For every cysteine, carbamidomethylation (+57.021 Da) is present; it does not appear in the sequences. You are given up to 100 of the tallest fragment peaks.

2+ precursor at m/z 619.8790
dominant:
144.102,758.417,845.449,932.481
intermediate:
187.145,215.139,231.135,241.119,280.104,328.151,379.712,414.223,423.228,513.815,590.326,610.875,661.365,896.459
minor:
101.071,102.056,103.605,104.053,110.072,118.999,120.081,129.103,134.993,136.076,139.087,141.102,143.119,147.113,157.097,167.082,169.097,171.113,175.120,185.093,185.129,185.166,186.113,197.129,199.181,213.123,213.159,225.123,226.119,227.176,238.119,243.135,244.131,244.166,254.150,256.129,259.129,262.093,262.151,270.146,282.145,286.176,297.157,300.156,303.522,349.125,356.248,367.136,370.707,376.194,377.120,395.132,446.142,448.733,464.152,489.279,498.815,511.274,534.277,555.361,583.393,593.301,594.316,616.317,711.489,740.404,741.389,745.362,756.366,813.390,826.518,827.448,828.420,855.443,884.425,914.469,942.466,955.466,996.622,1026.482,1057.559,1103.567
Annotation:
* 175.120 = y1
* 583.393 = y5
* 711.489 = y6
* 356.248 = y6 2+
* 826.518 = y7
* 996.622 = y9
* 498.815 = y9 2+
* 555.361 = y10 2+
* 243.135 = b2
* 300.156 = b3
* 225.123 = b2-H2O
* 282.145 = b3-H2O
* 102.056 = a1
* 215.139 = a2
* 610.875 = p-H2O 2+
Call: ELGLDKPLVVR, probability 90%
Modifications: none; Chemical formula: C56H99N15O16; Mass error: +3.2 ppm; Intensity explained: 10%; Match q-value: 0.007

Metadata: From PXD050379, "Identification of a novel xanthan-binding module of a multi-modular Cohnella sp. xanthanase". Taxonomy: Cohnella sp. Recorded for this sample: strain: 56 VKM B-36720; genome: JAZDQE000000000; material: culture supernatant (secretome); extract: in-gel tryptic digest. The proteins underwent trypsin digestion. Instrument: Q Exactive HF (fragmentation by HCD).